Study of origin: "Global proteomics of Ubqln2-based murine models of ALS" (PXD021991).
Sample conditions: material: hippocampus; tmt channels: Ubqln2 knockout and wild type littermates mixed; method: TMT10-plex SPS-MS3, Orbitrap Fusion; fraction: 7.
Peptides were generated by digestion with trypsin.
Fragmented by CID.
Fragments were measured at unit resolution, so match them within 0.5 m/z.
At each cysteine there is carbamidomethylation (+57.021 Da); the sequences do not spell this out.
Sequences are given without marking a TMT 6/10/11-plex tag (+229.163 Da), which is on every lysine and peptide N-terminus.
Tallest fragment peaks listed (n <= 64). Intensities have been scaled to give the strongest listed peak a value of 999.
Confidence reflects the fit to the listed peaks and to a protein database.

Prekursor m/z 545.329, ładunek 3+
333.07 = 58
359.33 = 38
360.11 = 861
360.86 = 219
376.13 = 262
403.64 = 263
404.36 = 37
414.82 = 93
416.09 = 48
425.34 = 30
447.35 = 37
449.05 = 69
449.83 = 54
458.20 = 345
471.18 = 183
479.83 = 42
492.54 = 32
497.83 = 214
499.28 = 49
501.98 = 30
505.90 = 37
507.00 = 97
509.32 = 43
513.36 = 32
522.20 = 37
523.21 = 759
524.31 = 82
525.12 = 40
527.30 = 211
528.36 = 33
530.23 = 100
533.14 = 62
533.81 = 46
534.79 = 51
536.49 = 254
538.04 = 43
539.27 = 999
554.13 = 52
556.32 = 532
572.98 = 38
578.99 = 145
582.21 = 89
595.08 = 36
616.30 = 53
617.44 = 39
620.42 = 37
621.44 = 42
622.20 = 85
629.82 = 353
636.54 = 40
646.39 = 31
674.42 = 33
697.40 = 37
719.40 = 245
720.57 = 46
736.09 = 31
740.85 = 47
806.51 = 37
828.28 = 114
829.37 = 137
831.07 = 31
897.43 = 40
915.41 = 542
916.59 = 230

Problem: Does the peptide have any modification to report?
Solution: The answer is no.

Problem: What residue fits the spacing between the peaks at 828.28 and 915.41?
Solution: The spacing of 87.13 matches serine (S), whose residue mass is 87.03.

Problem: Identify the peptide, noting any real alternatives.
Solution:
#1 AGLPPYSPVFK	99%

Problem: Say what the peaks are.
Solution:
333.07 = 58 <b5++>
359.33 = 38 <none>
360.11 = 861 <y4++>
360.86 = 219 <none>
376.13 = 262 <y1>
403.64 = 263 <y5++>
404.36 = 37 <none>
414.82 = 93 <b6++>
416.09 = 48 <none>
425.34 = 30 <none>
447.35 = 37 <none>
449.05 = 69 <none>
449.83 = 54 <none>
458.20 = 345 <b7++>
471.18 = 183 <b3>
479.83 = 42 <none>
492.54 = 32 <none>
497.83 = 214 <b8-H2O++>
499.28 = 49 <none>
501.98 = 30 <none>
505.90 = 37 <none>
507.00 = 97 <b8++>
509.32 = 43 <none>
513.36 = 32 <none>
522.20 = 37 <none>
523.21 = 759 <y2>
524.31 = 82 <y2 isotope>
525.12 = 40 <none>
527.30 = 211 <none>
528.36 = 33 <none>
530.23 = 100 <none>
533.14 = 62 <none>
533.81 = 46 <y7++>
534.79 = 51 <none>
536.49 = 254 <none>
538.04 = 43 <none>
539.27 = 999 <parent-H2O+++>
554.13 = 52 <none>
556.32 = 532 <b9++>
572.98 = 38 <none>
578.99 = 145 <none>
582.21 = 89 <y8++>
595.08 = 36 <none>
616.30 = 53 <none>
617.44 = 39 <none>
620.42 = 37 <none>
621.44 = 42 <none>
622.20 = 85 <y3>
629.82 = 353 <b10++>
636.54 = 40 <none>
646.39 = 31 <none>
674.42 = 33 <none>
697.40 = 37 <none>
719.40 = 245 <y4>
720.57 = 46 <y4 isotope>
736.09 = 31 <none>
740.85 = 47 <none>
806.51 = 37 <y5>
828.28 = 114 <b6>
829.37 = 137 <none>
831.07 = 31 <none>
897.43 = 40 <b7-H2O>
915.41 = 542 <b7>
916.59 = 230 <b7 isotope>